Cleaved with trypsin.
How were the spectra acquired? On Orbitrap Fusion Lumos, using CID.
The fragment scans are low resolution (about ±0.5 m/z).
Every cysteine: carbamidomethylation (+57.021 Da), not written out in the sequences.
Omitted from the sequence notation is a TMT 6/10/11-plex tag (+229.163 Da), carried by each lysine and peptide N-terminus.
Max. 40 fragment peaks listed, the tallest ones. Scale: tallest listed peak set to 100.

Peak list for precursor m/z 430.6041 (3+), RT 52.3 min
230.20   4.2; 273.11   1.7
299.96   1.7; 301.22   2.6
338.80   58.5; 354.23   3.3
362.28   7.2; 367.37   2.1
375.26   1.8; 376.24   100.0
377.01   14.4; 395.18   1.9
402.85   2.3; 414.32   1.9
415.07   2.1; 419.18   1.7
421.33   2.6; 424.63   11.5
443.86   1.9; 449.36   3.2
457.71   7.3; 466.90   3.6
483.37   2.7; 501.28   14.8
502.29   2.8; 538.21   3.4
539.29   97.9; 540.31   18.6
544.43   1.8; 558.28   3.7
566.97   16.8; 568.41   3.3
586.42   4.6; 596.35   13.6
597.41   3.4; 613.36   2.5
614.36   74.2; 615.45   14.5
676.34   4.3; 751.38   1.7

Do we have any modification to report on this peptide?
Negative.

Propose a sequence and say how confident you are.
ALSIHYK
Confidence: 99%

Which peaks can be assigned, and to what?
m/z 376.24: y1
m/z 539.29: y2
m/z 676.34: y3
m/z 338.80: y3++
m/z 301.22: b1
m/z 501.28: b3
m/z 614.36: b4
m/z 751.38: b5
m/z 457.71: b6++
m/z 596.35: b4-H2O
m/z 424.63: parent-H2O+++
m/z 502.29: b3 13C
m/z 540.31: y2 13C
m/z 597.41: b4-H2O 13C
m/z 615.45: b4 13C

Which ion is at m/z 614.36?
The signal at m/z 614.36 is annotated b4: the first 4 residues (ALSI), charge 1+.

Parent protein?
Mucin-5B (MUC5B, Q9HC84), residues 5135 to 5141.